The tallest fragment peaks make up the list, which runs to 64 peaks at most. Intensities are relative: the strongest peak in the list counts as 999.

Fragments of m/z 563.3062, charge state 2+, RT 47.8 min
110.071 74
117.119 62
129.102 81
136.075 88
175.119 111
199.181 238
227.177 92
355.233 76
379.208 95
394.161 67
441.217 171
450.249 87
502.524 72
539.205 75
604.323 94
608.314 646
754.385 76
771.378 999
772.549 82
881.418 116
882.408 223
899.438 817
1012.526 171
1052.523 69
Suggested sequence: ILQYGTAGFR - almost certain
Mods: none; Mass error: +0.0 ppm; Cleavages seen: 7 of 9; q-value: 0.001; Organism: Rattus norvegicus; Residues whose order the peaks leave open: G5-T6, G8-F9
What each peak is: 175.119 y1 | 379.208 y3 | 450.249 y4 | 608.314 y6 | 771.378 y7 | 899.438 y8 | 1012.526 y9 | 227.177 b2 | 355.233 b3 | 881.418 y8-H2O | 882.408 y8-NH3 | 441.217 y8-H2O++ | 199.181 a2 | 136.075 imm. Y

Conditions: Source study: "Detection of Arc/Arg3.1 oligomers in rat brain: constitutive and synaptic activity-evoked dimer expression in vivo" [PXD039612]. This sample is of Rattus norvegicus origin. DSG-crosslinked tissue lysates immunoprecipitated (anti-Arc antibody or nanobody), SDS-PAGE, Coomassie-stained bands excised, in-gel trypsin digest; nanoLC C18 with Exploris 480, FAIMS (CV -45/-65 V), DDA. Proteolysis was carried out with trypsin. Which instrument and fragmentation? Orbitrap Exploris 480 and HCD.